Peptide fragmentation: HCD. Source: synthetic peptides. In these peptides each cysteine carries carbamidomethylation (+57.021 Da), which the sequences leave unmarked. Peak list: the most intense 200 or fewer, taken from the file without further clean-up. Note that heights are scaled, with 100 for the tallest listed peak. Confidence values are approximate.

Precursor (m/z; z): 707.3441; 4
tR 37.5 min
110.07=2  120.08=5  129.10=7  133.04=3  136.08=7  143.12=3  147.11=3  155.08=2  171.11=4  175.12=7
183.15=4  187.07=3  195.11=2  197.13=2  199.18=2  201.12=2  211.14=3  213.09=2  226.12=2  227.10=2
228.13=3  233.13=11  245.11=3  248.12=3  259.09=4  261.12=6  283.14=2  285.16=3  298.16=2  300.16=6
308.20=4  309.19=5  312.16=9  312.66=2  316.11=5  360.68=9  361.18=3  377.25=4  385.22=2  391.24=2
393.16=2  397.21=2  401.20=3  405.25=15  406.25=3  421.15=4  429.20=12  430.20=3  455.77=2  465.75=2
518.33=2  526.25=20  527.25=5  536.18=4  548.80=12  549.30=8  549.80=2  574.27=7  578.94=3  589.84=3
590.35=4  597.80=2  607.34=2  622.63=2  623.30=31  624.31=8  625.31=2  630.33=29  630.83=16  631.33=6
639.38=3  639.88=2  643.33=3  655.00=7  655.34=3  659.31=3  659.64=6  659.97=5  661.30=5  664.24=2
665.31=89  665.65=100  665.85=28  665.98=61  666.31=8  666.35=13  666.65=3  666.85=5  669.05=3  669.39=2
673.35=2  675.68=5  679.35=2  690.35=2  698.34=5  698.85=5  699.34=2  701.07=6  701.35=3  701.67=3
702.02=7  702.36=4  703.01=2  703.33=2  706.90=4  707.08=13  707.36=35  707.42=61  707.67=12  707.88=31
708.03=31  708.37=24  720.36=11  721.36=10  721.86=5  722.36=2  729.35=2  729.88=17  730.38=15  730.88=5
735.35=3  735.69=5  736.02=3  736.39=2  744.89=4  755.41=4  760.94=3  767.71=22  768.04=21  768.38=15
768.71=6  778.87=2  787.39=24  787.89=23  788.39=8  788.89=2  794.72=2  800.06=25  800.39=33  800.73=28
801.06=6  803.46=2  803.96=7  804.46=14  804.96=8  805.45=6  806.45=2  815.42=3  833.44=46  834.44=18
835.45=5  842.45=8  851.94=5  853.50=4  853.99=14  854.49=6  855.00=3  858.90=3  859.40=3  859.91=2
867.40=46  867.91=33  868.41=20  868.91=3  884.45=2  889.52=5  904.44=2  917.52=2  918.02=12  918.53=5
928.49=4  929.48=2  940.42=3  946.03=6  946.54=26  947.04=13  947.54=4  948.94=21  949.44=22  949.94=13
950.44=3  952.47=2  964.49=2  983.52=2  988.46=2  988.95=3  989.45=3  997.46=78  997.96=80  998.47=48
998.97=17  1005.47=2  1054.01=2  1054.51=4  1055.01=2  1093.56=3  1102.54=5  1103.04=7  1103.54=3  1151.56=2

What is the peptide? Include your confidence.
LGEEPPPLPYCDQAYGEELSIRHR (prob. 99%)

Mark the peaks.
  110.07 immonium H
  133.04 immonium C(cam)
  136.08 immonium Y
  143.12 a2+
  171.11 b2+
  175.12 y1+
  183.15 PL-CO internal
  187.07 GE internal
  195.11 PP internal
  201.12 LS internal
  211.14 PL internal
  227.10 EP internal
  233.13 PY-CO internal
  259.09 EE internal
  261.12 PY internal
  300.16 b3+
  308.20 PPL internal
  316.11 GEE internal
  391.24 y6++
  401.20 a4+
  405.25 PPPL internal
  406.25 PPPL internal isotope
  421.15 PYC internal
  429.20 b4+
  430.20 b4+ isotope
  455.77 y7++
  526.25 b5+
  527.25 b5+ isotope
  536.18 PYCD internal
  548.80 y9++
  549.30 y9++ isotope
  549.80 y9++ 2nd isotope
  623.30 b6+
  624.31 b6+ isotope
  625.31 b6+ 2nd isotope
  630.33 y10++
  630.83 y10++ isotope
  631.33 y10++ 2nd isotope
  664.24 PYCDQ internal
  665.31 y16+++
  665.65 y16+++ isotope
  665.85 y11++
  665.98 y16+++ 2nd isotope
  666.35 y11++ isotope
  666.85 y11++ 2nd isotope
  703.01 y17+++
  720.36 b7+
  721.36 b7+ isotope
  722.36 b7+ 2nd isotope
  729.88 y12++
  730.38 y12++ isotope
  730.88 y12++ 2nd isotope
  735.35 y18+++
  735.69 y18+++ isotope
  736.02 y18+++ 2nd isotope
  767.71 y19+++
  768.04 y19+++ isotope
  768.38 y19+++ 2nd isotope
  768.71 y19+++ 3rd isotope
  778.87 y13-NH3++
  787.39 y13++
  787.89 y13++ isotope
  788.39 y13++ 2nd isotope
  788.89 y13++ 3rd isotope
  800.06 y20+++
  800.39 y20+++ isotope
  800.73 y20+++ 2nd isotope
  801.06 y20+++ 3rd isotope
  805.45 a8+
  806.45 a8+ isotope
  815.42 b8-H2O+
  833.44 b8+
  834.44 b8+ isotope
  835.45 b8+ 2nd isotope
  858.90 y14-NH3++
  859.40 y14-NH3++ isotope
  867.40 y14++
  867.91 y14++ isotope
  868.41 y14++ 2nd isotope
  868.91 y14++ 3rd isotope
  940.42 y15-NH3++
  948.94 y15++
  949.44 y15++ isotope
  949.94 y15++ 2nd isotope
  950.44 y15++ 3rd isotope
  988.46 y16-H2O++
  988.95 y16-NH3++
  989.45 y16-NH3++ isotope
  997.46 y16++
  997.96 y16++ isotope
  998.47 y16++ 2nd isotope
  998.97 y16++ 3rd isotope
  1054.01 y17++
  1054.51 y17++ isotope
  1055.01 y17++ 2nd isotope
  1093.56 b10+
  1102.54 y18++
  1103.04 y18++ isotope
  1103.54 y18++ 2nd isotope

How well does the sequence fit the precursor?
Taking 707.3433 as the calculated m/z, the error equals +1.1 ppm.

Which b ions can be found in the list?
b2, b3, b4, b5, b6, b7, b8 and b10.

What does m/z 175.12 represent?
m/z 175.12 corresponds to y1+, i.e. the last residue (R), charge 1+.